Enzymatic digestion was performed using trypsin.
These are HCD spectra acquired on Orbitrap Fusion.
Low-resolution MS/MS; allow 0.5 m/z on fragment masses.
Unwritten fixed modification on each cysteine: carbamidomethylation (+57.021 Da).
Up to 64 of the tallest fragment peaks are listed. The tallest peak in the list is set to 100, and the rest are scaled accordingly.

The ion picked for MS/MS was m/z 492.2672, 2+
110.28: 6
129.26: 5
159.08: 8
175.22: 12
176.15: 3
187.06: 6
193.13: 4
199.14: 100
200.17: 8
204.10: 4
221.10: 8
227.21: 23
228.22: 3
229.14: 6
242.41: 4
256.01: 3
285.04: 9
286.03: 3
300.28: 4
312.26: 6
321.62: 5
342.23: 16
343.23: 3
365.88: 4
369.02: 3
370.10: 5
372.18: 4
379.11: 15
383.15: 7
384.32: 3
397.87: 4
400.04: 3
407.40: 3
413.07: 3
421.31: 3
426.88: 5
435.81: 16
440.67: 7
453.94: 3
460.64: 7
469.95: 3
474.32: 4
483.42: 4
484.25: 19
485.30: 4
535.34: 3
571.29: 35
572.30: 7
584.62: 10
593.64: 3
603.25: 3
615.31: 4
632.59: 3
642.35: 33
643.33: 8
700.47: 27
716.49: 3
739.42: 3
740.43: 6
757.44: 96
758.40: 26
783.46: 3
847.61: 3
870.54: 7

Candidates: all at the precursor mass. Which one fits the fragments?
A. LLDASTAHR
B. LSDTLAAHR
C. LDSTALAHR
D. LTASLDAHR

Result: A, LLDASTAHR.

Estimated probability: 0.99
Explained peaks: 175.22 is y1, 199.14 is a2, 227.21 is b2, 312.26 is y2, 342.23 is b3, 379.11 is y7(2+), 383.15 is y3, 384.32 is y3 iso1, 435.81 is y8(2+), 484.25 is y4, 485.30 is y4 iso1, 571.29 is y5, 572.30 is y5 iso1, 642.35 is y6, 643.33 is y6 iso1, 739.42 is y7-H2O, 740.43 is y7-NH3, 757.44 is y7, 758.40 is y7 iso1, 870.54 is y8